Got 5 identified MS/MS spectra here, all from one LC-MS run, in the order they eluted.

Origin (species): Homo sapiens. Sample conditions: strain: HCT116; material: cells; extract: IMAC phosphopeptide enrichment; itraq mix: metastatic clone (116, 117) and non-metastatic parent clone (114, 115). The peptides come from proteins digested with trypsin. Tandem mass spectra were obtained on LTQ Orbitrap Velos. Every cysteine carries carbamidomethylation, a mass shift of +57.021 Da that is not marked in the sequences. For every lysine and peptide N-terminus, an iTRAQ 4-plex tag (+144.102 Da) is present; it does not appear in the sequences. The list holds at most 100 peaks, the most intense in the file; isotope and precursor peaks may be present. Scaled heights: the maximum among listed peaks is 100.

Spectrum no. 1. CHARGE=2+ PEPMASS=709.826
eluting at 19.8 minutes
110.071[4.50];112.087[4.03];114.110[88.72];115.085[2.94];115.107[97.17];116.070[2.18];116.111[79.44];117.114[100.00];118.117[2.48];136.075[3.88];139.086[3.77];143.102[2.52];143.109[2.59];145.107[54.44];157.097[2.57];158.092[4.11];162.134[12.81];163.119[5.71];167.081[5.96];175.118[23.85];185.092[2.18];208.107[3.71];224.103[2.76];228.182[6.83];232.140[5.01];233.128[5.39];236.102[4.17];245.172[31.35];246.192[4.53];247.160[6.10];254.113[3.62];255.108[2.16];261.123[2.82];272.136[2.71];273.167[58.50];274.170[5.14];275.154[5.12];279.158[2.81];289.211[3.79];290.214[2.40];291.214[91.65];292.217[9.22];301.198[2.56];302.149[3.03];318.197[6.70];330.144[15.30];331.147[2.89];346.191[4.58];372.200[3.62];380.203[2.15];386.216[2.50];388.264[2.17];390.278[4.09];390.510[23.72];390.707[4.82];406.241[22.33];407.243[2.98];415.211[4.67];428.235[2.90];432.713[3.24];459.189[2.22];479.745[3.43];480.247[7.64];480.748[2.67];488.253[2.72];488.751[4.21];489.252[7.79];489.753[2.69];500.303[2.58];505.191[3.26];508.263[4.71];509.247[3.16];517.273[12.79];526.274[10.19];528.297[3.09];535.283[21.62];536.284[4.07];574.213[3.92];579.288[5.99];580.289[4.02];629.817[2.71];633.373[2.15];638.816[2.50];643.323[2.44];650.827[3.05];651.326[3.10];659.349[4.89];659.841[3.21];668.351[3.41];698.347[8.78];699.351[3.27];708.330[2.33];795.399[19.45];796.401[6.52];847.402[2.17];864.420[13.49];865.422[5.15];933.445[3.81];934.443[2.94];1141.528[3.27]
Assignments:
reporter 114.11
reporter 115.11
reporter 116.11
reporter 117.11
reporter M+1 118.12
imm Y 136.08
internal-PS-CO 157.10
internal-PS-H2O 167.08
internal-PS 185.09
internal-PY-CO 233.13
a1 245.17
internal-PY 261.12
b1 273.17
b1 M+1 274.17
y1 291.21
y1 M+1 292.22
y2 406.24
y2 M+1 407.24
y6-H3PO4^2 432.71
internal-PYED 505.19
y3-H2O 517.27
b4-H3PO4 526.27
y3 535.28
y3 M+1 536.28
y4 698.35
y4 M+1 699.35
y5 795.40
y5 M+1 796.40
y6-H3PO4 864.42
y6-H3PO4 M+1 865.42
Candidate: QPSS[Phospho]PYEDK
Probability correct: 99%
Modified residues: phosphorylation on S4
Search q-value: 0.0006
Protein: Serine/arginine repetitive matrix protein 2 (SRRM2, Q9UQ35)
Residues: 330-338
Protein's organism: Homo sapiens

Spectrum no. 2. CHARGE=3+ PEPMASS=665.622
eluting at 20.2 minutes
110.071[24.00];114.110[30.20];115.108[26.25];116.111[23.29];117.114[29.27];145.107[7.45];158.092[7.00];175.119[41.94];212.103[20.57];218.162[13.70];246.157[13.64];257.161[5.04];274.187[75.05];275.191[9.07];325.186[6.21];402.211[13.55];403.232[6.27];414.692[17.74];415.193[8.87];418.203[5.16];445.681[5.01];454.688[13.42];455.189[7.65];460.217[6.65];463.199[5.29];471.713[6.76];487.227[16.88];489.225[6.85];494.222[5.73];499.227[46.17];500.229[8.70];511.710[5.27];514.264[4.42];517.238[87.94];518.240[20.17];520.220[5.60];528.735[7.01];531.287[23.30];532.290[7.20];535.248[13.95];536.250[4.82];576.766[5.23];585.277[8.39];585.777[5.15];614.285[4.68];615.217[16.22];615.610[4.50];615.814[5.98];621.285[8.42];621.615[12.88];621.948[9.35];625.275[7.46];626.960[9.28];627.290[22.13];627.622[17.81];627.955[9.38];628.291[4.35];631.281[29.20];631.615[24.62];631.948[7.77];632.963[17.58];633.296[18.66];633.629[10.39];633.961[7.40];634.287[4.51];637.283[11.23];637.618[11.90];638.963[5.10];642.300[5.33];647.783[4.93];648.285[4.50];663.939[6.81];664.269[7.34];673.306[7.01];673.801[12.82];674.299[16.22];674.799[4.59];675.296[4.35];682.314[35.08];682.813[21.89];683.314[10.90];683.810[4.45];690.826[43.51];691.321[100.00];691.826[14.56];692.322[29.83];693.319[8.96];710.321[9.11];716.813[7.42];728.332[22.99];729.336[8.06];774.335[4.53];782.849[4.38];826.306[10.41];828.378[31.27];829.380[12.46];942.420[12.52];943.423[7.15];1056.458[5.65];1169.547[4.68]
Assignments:
imm H 110.07
reporter 114.11
reporter 115.11
reporter 116.11
reporter 117.11
y1-NH3 158.09
y1 175.12
internal-PN 212.10
a1 218.16
b1 246.16
y2-NH3 257.16
y2 274.19
y2 M+1 275.19
internal-PNL 325.19
b3-H3PO4 402.21
y3 403.23
y6^2 414.69
y6^2 M+1 415.19
y7-NH3^2 463.20
y7^2 471.71
y12^3 499.23
y4-NH3 514.26
b4-H3PO4 517.24
b4-H3PO4 M+1 518.24
y8-NH3^2 520.22
y8^2 528.74
y4 531.29
y4 M+1 532.29
y9-NH3^2 576.77
y9^2 585.28
y9^2 M+1 585.78
b5-H3PO4 614.29
b4 615.22
prec-H3PO4^3 632.96
prec-H3PO4^3 M+1 633.30
prec-H3PO4^3 M+2 633.63
prec-H3PO4^3 M+3 633.96
y10^2 642.30
y5-H2O 673.31
y11-NH3^2 682.31
y11-NH3^2 M+1 682.81
y11-NH3^2 M+2 683.31
y11-NH3^2 M+3 683.81
y11^2 690.83
y5 691.32
y5 M+1 692.32
y5 M+2 693.32
b6-H3PO4 728.33
b6-H3PO4 M+1 729.34
y13-H3PO4^2 782.85
b6 826.31
y6 828.38
y6 M+1 829.38
y7 942.42
y7 M+1 943.42
y8 1056.46
y9 1169.55
Candidate: TSS[Phospho]DPNLNNHCQEVR
Probability correct: 99%
Modified residues: phosphorylation on S3
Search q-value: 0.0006
Protein: Phosphatidylinositol-3,5-bisphosphate 3-phosphatase MTMR4 (MTMR4, Q9NYA4)
Residues: 627-641
Protein's organism: Homo sapiens

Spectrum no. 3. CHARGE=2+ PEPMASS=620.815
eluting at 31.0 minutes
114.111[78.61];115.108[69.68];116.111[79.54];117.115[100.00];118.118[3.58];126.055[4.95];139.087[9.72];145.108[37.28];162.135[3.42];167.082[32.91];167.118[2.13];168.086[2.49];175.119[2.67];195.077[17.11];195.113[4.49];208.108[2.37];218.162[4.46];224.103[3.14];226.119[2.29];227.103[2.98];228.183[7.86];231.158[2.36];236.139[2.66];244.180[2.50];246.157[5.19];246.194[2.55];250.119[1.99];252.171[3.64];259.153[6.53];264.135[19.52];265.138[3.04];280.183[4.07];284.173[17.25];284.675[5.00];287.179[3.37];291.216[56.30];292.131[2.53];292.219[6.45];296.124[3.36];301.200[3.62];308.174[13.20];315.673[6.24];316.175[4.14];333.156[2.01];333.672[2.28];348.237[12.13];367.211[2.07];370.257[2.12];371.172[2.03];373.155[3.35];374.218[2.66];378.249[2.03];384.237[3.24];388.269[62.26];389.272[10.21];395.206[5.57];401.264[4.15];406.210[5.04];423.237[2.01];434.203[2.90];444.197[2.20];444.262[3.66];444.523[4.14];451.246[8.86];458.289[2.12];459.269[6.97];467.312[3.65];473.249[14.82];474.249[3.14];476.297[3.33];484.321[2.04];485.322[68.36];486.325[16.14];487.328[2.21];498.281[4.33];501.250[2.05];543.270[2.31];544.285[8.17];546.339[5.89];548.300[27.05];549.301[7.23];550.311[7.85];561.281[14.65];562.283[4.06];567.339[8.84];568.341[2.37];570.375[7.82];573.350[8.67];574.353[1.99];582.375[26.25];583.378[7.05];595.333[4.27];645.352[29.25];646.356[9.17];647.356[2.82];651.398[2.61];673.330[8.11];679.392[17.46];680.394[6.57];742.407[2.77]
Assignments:
reporter 114.11
reporter 115.11
reporter 116.11
reporter 117.12
reporter M+1 118.12
cleaved tag 145.11
y1 291.22
y1 M+1 292.22
b1 308.17
a2 367.21
y2-H2O 370.26
y2 388.27
y2 M+1 389.27
b2 395.21
y3-H2O 467.31
y3 485.32
y3 M+1 486.33
y3 M+2 487.33
b4-H3PO4 561.28
b4-H3PO4 M+1 562.28
y4 582.38
y4 M+1 583.38
y5-H3PO4 651.40
Candidate: YSPS[Phospho]PPPK
Probability correct: 99%
Modified residues: phosphorylation on S4
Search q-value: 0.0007
Protein: Serine/arginine repetitive matrix protein 1 (SRRM1, Q8IYB3)
Residues: 604-611
Protein's organism: Homo sapiens

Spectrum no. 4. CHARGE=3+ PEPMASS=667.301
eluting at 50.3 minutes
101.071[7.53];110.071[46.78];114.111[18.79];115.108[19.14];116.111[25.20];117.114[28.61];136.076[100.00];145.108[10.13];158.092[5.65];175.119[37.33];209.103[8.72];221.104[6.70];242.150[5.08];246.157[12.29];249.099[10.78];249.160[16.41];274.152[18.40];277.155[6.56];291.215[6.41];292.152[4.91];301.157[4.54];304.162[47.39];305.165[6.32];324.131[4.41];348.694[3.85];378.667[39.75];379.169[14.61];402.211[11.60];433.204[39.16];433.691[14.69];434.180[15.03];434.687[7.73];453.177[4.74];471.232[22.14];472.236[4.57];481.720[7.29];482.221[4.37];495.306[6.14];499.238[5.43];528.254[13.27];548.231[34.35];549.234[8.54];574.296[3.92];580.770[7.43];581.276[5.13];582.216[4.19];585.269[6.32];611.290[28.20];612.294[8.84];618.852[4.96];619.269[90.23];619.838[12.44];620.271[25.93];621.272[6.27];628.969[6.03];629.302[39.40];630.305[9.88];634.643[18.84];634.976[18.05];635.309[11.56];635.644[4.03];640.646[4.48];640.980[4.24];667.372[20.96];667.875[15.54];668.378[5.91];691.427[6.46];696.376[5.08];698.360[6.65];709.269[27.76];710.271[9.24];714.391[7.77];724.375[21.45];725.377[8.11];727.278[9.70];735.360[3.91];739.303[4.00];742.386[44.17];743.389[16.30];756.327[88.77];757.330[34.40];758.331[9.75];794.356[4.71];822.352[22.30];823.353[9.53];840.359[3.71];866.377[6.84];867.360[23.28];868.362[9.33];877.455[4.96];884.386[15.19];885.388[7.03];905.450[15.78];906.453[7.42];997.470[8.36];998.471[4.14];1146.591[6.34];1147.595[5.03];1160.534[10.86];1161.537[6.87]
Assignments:
imm Q 101.07
imm H 110.07
reporter 114.11
reporter 115.11
reporter 116.11
reporter 117.11
imm Y 136.08
cleaved tag 145.11
y1-NH3 158.09
y1 175.12
internal-HA 209.10
internal-LQ 242.15
a1 246.16
internal-IY-CO 249.16
b1 274.15
internal-IY 277.16
y2 304.16
y2 M+1 305.17
internal-HAD 324.13
y6^2 378.67
y6^2 M+1 379.17
b2 402.21
y3 433.20
y7-H2O^2 433.69
y7-NH3^2 434.18
b3-H3PO4 471.23
b3-H3PO4 M+1 472.24
y8^2 499.24
b4-H3PO4 528.25
y4 548.23
y4 M+1 549.23
y9^2 580.77
y9^2 M+1 581.28
y5 619.27
y5 M+1 620.27
y5 M+2 621.27
b5-H3PO4 629.30
b5-H3PO4 M+1 630.31
prec-H3PO4^3 634.64
prec-H3PO4^3 M+1 634.98
prec-H3PO4^3 M+2 635.31
prec-H3PO4^3 M+3 635.64
b5-H2O 709.27
b5-H2O M+1 710.27
b5 727.28
b12-H3PO4^2 735.36
y6-NH3 739.30
b6-H3PO4 742.39
b6-H3PO4 M+1 743.39
y6 756.33
y6 M+1 757.33
y6 M+2 758.33
b6-H2O 822.35
b6-H2O M+1 823.35
b6 840.36
y7-H2O 866.38
y7-NH3 867.36
y7-NH3 M+1 868.36
y7 884.39
y7 M+1 885.39
b7-H3PO4 905.45
b7-H3PO4 M+1 906.45
y8 997.47
y8 M+1 998.47
b9-H3PO4 1146.59
b9-H3PO4 M+1 1147.60
y9 1160.53
y9 M+1 1161.54
Candidate: EQS[Phospho]GTIYLQHADEER
Probability correct: 98%
Modified residues: phosphorylation on S3
Protein: Nuclear pore glycoprotein p62 (NUP62, P37198)
Residues: 416-430
Protein's organism: Homo sapiens

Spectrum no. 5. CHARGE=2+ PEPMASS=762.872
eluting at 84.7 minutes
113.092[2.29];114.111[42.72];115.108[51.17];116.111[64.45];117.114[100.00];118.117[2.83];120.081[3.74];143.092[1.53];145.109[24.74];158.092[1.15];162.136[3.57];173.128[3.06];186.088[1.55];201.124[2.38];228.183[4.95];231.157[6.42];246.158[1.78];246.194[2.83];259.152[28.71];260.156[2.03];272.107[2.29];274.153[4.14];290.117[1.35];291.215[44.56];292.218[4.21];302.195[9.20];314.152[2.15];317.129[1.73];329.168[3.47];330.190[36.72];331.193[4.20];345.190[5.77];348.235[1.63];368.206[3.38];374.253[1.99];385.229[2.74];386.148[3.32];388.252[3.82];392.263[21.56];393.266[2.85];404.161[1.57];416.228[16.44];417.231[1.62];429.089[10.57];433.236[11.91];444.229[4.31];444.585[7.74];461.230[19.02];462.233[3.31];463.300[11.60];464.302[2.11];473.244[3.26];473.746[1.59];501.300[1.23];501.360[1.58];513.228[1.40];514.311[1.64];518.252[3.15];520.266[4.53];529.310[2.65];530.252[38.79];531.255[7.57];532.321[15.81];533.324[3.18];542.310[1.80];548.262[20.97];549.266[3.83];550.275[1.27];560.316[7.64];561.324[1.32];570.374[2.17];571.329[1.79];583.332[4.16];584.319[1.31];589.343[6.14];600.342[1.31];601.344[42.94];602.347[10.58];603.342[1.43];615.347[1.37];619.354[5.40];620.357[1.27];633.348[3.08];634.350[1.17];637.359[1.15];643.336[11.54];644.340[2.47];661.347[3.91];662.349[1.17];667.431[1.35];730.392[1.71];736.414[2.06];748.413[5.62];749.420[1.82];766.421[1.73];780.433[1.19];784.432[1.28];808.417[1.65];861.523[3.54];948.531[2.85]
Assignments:
reporter 114.11
reporter 115.11
reporter 116.11
reporter 117.11
reporter M+1 118.12
imm F 120.08
cleaved tag 145.11
internal-SI-CO 173.13
internal-SI 201.12
a1 231.16
b1 259.15
b1 M+1 260.16
internal-AMS-H2O 272.11
internal-AMS 290.12
y1 291.22
y1 M+1 292.22
a2 302.20
b2 330.19
b2 M+1 331.19
y2-H2O 374.25
y2 392.26
y2 M+1 393.27
a3 433.24
b3 461.23
b3 M+1 462.23
y3 463.30
y3 M+1 464.30
a4 520.27
b4-H2O 530.25
b4-H2O M+1 531.26
y4-H3PO4 532.32
y4-H3PO4 M+1 533.32
b4 548.26
b4 M+1 549.27
y5-H3PO4 619.35
y5-H3PO4 M+1 620.36
a5 633.35
a5 M+1 634.35
b5-H2O 643.34
b5-H2O M+1 644.34
b5 661.35
b5 M+1 662.35
y6-H3PO4 766.42
b6 808.42
Candidate: NAMSIFSS[Phospho]ATK
Probability correct: 85%
Close rivals: NAMSIFS[Phospho]SATK [10%]
The peaks do not settle the modification site.
Modified residues: phosphorylation on S8
Protein: Mediator of RNA polymerase II transcription subunit 13-like (MED13L, Q71F56)
Residues: 770-780
Protein's organism: Homo sapiens